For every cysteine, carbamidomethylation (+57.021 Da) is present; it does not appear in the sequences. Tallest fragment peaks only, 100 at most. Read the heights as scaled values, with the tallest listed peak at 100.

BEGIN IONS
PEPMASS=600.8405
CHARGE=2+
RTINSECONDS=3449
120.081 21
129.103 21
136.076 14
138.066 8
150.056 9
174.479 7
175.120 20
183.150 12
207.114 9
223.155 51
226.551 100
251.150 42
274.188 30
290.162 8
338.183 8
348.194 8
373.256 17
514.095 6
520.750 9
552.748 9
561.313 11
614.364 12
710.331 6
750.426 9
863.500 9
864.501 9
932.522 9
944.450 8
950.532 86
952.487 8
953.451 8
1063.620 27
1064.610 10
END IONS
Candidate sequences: {"HLSLFLSEVR": 0.99}
Monoisotopic mass: 1199.6663 Da; Bond coverage: 5 of 9; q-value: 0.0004; Stretches of unproven order: L4-E8
Peaks accounted for:
175.120,y1
274.188,y2
863.500,y7
950.532,y8
1063.620,y9
251.150,b2
338.183,b3
932.522,y8-H2O
223.155,a2
348.194,internal SLF
120.081,Imm-F
864.501,y7 iso1

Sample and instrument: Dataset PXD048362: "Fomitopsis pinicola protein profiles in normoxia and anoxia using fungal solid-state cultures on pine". Taxonomy: Fomitopsis pinicola. Peptides were generated by digestion with trypsin. Instrument used: Orbitrap Exploris 480.